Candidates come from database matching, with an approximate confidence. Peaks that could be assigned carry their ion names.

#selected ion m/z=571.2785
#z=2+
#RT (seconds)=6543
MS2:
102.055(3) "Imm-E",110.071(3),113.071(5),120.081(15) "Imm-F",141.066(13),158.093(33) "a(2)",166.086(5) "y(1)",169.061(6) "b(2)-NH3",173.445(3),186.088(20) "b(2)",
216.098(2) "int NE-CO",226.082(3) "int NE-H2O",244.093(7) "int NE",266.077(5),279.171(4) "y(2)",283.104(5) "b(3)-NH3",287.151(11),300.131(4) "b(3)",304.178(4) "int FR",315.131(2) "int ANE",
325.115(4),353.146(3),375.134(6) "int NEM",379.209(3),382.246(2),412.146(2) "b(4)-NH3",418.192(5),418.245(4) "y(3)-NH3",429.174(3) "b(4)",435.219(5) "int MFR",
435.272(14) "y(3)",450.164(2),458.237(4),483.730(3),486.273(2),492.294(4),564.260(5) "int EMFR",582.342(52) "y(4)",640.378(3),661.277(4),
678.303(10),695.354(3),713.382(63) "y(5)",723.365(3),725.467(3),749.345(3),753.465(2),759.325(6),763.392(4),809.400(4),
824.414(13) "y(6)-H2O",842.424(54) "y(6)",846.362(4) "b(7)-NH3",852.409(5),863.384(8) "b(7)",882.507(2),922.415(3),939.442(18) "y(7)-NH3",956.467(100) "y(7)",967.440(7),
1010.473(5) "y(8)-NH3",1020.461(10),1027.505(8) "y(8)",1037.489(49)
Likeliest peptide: NANEMFRIF
Posterior probability: 99%
Elemental formula: C51H76N14O14S
Intensity explained: 71%
Cleavages seen: 8 of 8
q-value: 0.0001
Protein match: Cytoplasmic dynein 1 heavy chain 1 (DYNC1H1, Q14204)
Position in protein: 577-585
Stretches of unproven order: none

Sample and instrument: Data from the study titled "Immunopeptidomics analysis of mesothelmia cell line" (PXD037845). The sample derives from Homo sapiens. Measurement was carried out with no protease digestion. Instrument: Orbitrap Fusion.